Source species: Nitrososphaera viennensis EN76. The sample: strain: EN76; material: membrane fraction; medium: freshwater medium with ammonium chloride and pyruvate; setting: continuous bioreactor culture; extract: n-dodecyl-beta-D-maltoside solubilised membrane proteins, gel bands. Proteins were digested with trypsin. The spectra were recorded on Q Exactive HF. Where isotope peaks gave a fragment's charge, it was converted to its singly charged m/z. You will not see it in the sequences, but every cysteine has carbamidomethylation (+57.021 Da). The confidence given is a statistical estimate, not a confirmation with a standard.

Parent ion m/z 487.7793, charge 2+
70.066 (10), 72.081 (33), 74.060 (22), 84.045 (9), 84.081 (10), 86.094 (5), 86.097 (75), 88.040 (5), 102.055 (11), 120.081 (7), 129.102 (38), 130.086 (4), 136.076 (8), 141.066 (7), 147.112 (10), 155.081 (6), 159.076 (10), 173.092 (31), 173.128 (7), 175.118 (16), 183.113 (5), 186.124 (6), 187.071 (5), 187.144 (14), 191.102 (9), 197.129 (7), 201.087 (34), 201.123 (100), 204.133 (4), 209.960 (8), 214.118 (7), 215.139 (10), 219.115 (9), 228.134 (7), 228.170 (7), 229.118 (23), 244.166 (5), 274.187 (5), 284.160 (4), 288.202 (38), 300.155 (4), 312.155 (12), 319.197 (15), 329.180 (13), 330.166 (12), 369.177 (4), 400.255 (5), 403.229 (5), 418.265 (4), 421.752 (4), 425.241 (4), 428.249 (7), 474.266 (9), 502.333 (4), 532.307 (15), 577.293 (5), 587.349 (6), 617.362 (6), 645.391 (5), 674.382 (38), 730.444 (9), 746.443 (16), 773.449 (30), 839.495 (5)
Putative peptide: DLTLNVKTA
Assignment confidence: near certain, 99%
Not ruled out: nothing close
Monoisotopic mass: 973.5444 Da
Precursor error: -0.4 ppm
Intensity explained: 55%
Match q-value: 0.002
Source protein: Uncharacterized protein (NVIE_016740, A0A060HS03)
Residues: 824-832
Protein's organism: Nitrososphaera viennensis
Neutral mass: 973.544 Da
Termini: one end was not made by the enzyme
Stretches of unproven order: D1-L2, T8-A9
Peaks accounted for: 191.10: y2, 319.20: y3, 418.27: y4, 532.31: y5, 645.39: y6, 746.44: y7, 229.12: b2, 330.17: b3, 173.09: y2-H2O, 400.26: y4-H2O, 421.75: y8-NH3 2+, 312.16: b3-H2O, 425.24: b4-H2O, 88.04: a1, 201.12: a2, 186.12: internal NV-CO, 187.14: internal LT-CO, 197.13: internal LT-H2O, 214.12: internal NV, 215.14: internal LT, 228.13: internal LN, 228.17: internal VK, 329.18: internal TLN, 428.25: internal TLNV, 72.08: imm. V, 74.06: imm. T, 84.08: imm. K-NH3, 86.10: imm. L/I